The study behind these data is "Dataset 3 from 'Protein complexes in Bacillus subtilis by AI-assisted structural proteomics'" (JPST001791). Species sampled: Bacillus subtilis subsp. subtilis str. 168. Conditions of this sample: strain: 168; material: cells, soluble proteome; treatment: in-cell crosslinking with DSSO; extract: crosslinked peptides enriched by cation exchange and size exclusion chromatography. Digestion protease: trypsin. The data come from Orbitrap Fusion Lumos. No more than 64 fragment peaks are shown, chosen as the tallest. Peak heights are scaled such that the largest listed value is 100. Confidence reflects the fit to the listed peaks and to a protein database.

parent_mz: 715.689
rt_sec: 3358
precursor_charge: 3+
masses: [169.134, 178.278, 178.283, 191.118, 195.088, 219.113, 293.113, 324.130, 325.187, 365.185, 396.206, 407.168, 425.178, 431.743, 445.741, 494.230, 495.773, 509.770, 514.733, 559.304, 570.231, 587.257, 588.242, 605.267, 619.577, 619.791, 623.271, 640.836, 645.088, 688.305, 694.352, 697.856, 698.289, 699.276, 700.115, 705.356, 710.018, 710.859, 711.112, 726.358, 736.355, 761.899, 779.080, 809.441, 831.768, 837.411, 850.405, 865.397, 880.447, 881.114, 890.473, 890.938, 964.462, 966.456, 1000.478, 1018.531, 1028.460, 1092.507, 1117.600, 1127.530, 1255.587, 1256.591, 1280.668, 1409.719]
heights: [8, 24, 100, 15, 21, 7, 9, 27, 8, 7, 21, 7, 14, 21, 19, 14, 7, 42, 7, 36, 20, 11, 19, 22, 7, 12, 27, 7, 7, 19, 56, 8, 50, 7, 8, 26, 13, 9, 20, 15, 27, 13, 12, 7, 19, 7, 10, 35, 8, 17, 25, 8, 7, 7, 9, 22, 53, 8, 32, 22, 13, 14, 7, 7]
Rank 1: SLDHLQPVQVYELEEAM(+15.99)K, confident, 99%
Modified residues: oxidation on M17
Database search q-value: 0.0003
Protein match: DNA mismatch repair protein MutS (mutS, P49849)
Taxon: Bacillus subtilis
Neutral mass: 2144.045 Da
Assigned peaks:
293.113	internal-YE
325.187	internal-QPV
365.185	y3
396.206	b7(2+)
445.741	b8(2+)
494.230	y4
509.770	b9(2+)
514.733	y8(2+)
559.304	b10(2+)
623.271	y5
640.836	b11(2+)
694.352	b6
705.356	b12(2+)
710.018	precursor-NH3(3+)
726.358	y12(2+)
736.355	y6
761.899	b13(2+)
865.397	y7
890.473	b8
890.938	b15(2+)
964.462	y16-NH3(2+)
1018.531	b9
1028.460	y8
1117.600	b10
1127.530	y9
1255.587	y10
1256.591	y10 iso1
1280.668	b11
1409.719	b12